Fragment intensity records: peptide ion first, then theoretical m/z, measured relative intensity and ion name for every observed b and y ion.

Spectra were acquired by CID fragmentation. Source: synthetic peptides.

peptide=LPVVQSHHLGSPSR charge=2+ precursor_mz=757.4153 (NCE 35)
262.151/131 = y2+, 310.213/119 = b3+, 359.204/253 = y3+, 377.204/233 = y7++,
381.219/161 = b7++, 409.281/115 = b4+, 446.236/140 = y4+, 489.249/59 = y9++,
503.257/639 = y5+, 506.290/54 = b9++, 537.340/181 = b5+, 553.279/167 = y10++,
578.317/55 = b11++, 602.813/904 = y11++, 616.341/531 = y6+, 624.372/183 = b6+,
652.347/388 = y12++, 670.359/88 = b13++, 700.873/999 = y13++, 753.400/101 = y7+,
761.430/23 = b7+, 890.459/483 = y8+, 898.489/327 = b8+, 977.491/695 = y9+,
1011.573/411 = b9+, 1068.595/171 = b10+, 1105.550/566 = y10+, 1155.627/199 = b11+,
1204.618/312 = y11+, 1252.680/58 = b12+, 1303.687/125 = y12+, 1339.712/97 = b13+,
1400.739/11 = y13+

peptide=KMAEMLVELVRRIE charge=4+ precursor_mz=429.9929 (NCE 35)
148.060/26 = y1+, 166.094/2 = b3++, 209.126/2 = y3++, 224.810/4 = y5+++,
230.615/10 = b4++, 260.143/6 = b2+, 261.145/7 = y2+, 287.177/13 = y4++,
296.135/28 = b5++, 331.180/20 = b3+, 336.711/15 = y5++, 338.542/295 = y8+++,
352.677/200 = b6++, 376.236/296 = y9+++, 393.253/64 = y6++, 402.211/107 = b7++,
417.246/19 = y3+, 419.916/161 = y10+++, 434.242/1 = b11+++, 457.775/425 = y7++,
460.222/192 = b4+, 462.931/5 = y11+++, 466.733/10 = b8++, 486.276/11 = b12+++,
486.610/11 = y12+++, 507.309/999 = y8++, 523.275/15 = b9++, 530.290/24 = y13+++,
563.851/691 = y9++, 573.347/32 = y4+, 591.263/382 = b5+, 629.371/76 = y10++,
672.415/3 = y5+, 704.347/84 = b6+, 729.411/6 = y12++, 785.452/1 = b13++,
785.499/1 = y6+, 803.415/3 = b7+, 932.458/1 = b8+

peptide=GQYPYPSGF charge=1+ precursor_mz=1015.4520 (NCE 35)
310.140/7 = y3+, 349.151/17 = b3+, 407.193/408 = y4+, 446.203/10 = b4+,
570.256/34 = y5+, 609.267/146 = b5+, 667.309/999 = y6+, 706.320/13 = b6+,
793.352/102 = b7+, 830.372/373 = y7+, 850.373/91 = b8+, 958.430/1 = y8+

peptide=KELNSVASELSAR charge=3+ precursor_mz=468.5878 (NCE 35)
167.098/1 = y3++, 175.119/38 = y1+, 186.118/4 = b3++, 223.640/31 = y4++,
243.140/12 = b4++, 246.156/207 = y2+, 258.145/14 = b2+, 286.656/44 = b5++,
288.161/39 = y5++, 331.677/338 = y6++, 333.188/778 = y3+, 336.190/471 = b6++,
367.196/296 = y7++, 371.708/294 = b7++, 415.224/123 = b8++, 446.272/999 = y4+,
460.246/50 = y9++, 479.746/230 = b9++, 485.272/31 = b4+, 517.267/4 = y10++,
536.288/601 = b10++, 572.304/242 = b5+, 575.315/181 = y5+, 579.804/274 = b11++,
615.322/28 = b12++, 662.347/342 = y6+, 671.372/338 = b6+, 733.384/481 = y7+,
742.409/256 = b7+, 829.441/39 = b8+, 832.452/1 = y8+, 958.484/81 = b9+